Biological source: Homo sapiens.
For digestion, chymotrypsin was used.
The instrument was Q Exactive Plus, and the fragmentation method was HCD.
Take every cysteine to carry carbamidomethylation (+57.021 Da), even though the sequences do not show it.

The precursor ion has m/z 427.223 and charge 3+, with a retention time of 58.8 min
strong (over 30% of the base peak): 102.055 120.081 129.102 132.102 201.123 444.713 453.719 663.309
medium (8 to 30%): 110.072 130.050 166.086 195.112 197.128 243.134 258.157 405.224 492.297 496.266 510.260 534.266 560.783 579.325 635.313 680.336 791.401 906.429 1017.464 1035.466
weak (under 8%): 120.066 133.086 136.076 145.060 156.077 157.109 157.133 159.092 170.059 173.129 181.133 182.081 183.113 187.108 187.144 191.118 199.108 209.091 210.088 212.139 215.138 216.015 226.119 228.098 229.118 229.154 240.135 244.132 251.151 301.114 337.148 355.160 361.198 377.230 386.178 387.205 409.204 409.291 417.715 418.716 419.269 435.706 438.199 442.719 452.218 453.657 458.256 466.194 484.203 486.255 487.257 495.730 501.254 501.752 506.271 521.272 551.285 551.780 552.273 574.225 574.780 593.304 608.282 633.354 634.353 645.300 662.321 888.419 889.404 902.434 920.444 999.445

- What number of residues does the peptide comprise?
  Its length is 10 residues.

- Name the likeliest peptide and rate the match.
  * RTFEEKDIEL (confidence 0.99)

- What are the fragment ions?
  immonium E = 102.055; immonium F = 120.081; y1 = 132.102; internal-DI-CO = 201.123; internal-DI = 229.118; y2-H2O = 243.134; b2 = 258.157; a3 = 377.230; b3 = 405.224; b7-H2O^2 = 444.713; b7^2 = 453.719; internal-EKDI = 486.255; b8-H2O^2 = 501.254; b8-NH3^2 = 501.752; a4 = 506.271; b8^2 = 510.260; b4 = 534.266; b9^2 = 574.780; a5 = 635.313; b5-H2O = 645.300; b5 = 663.309; b6 = 791.401; b7-H2O = 888.419; b7-NH3 = 889.404; b7 = 906.429